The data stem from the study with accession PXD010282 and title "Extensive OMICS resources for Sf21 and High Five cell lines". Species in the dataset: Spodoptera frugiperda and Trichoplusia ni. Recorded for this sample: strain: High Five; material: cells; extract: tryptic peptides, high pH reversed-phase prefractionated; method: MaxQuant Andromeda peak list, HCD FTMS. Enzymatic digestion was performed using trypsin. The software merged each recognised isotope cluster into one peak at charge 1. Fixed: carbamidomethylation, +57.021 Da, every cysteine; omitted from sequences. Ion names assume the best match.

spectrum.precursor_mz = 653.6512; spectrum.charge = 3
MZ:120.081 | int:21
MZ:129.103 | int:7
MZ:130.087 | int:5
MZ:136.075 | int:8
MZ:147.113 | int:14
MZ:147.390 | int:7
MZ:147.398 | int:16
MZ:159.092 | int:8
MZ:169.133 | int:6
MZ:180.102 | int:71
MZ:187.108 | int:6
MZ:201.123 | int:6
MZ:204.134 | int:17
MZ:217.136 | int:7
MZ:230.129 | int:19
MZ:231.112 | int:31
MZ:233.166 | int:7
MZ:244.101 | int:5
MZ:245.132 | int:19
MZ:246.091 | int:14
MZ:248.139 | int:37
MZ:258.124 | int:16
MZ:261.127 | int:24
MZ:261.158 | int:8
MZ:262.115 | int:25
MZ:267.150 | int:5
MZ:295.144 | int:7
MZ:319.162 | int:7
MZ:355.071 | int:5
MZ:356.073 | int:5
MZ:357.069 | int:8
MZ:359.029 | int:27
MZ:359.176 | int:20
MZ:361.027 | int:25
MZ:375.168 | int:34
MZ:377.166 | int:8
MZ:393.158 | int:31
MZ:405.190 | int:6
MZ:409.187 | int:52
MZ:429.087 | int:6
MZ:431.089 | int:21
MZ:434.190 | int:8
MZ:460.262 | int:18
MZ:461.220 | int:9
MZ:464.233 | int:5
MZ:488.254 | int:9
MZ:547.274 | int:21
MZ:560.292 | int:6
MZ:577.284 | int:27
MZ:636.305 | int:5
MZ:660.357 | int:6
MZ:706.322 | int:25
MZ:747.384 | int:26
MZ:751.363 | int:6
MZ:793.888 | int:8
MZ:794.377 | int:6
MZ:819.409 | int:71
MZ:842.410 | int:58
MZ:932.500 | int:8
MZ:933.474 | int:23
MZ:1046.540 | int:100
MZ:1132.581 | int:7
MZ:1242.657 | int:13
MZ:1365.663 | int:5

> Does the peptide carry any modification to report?
The answer is no.

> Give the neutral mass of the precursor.
1957.932 Da = 3 × (m/z − 1.00728).

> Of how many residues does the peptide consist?
Number of residues: 17.

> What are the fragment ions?
147.113 = y1 | 204.134 = y2 | 319.162 = y3 | 434.190 = y4 | 547.274 = y5 | 660.357 = y6 | 747.384 = y7 | 933.474 = y8 | 1132.581 = y10 | 793.888 = y14(2+) | 842.410 = y15(2+) | 129.103 = y1-18 | 130.087 = y1-17 | 187.108 = y2-17 | 258.124 = b2-18 | 405.190 = b7-18(2+) | 248.139 = a2 | 120.081 = imm. F | 136.075 = imm. Y | 159.092 = imm. W

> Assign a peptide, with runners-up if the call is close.
QFPPGHYAQWSILDDGK
Confidence in the match: confident, 99%
Other contenders: none

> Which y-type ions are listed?
y1, y2, y3, y4, y5, y6, y7, y8, y10, y14 and y15.